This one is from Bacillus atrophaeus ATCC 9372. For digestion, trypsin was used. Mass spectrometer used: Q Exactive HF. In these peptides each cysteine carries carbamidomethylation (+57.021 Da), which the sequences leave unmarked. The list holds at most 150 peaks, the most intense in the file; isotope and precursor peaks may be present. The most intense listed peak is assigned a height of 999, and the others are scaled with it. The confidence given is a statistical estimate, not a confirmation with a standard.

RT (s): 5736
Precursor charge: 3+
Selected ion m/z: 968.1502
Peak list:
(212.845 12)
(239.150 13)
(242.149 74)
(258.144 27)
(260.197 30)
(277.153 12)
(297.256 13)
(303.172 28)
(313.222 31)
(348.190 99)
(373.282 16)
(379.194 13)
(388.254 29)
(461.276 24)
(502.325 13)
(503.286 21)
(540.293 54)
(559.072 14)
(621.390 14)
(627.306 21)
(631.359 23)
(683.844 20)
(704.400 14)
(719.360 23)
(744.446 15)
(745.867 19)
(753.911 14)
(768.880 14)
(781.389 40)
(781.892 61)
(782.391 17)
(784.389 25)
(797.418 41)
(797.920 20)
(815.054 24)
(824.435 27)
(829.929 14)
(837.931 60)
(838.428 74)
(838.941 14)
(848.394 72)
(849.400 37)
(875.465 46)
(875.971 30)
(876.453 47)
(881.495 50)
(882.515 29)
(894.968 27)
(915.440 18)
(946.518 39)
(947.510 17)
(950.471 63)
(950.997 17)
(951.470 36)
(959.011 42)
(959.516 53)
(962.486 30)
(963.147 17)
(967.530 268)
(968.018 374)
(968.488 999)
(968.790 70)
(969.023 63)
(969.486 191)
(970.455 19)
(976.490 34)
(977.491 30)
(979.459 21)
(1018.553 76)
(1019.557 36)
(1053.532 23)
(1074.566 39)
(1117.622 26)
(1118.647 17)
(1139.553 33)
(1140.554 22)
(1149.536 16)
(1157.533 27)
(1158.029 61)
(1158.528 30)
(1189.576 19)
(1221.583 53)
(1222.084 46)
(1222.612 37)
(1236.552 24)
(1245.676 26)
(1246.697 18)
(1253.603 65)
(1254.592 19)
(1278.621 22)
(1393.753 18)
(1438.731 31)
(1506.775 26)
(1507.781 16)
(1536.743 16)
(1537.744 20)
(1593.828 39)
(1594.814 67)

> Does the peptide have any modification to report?
Modifications to report: none.

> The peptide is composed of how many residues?
24 amino acid residues.

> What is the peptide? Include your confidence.
- IAYLKDELQFDEAINYKTEDDIQK, 0.99

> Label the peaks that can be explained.
b3 348.19, y7 848.39, y10 1253.60, y19^2 isotope 1158.03, y20^2 1221.58, y20^2 isotope 1222.08, b8 946.52, b9 1074.57, y7 isotope 849.40, y8 976.49, y9 1139.55, y19^2 2nd isotope 1158.53, p-NH3^3 962.49, y8 isotope 977.49, y3 388.25, y19^2 1157.53, y2-NH3 258.14, b4 461.28, y10-NH3 1236.55, y12^2 719.36, y9 isotope 1140.55, y4 503.29, y10^2 627.31, b13 isotope 1537.74, y11^2 683.84, y16-NH3^2 970.46, b13 1536.74, b13^2 768.88, b6 704.40

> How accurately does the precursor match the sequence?
Error +0.1 ppm vs. calculated m/z 968.1501.

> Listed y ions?
y3, y4, y7, y8, y9, y10, y11, y12, y19 and y20.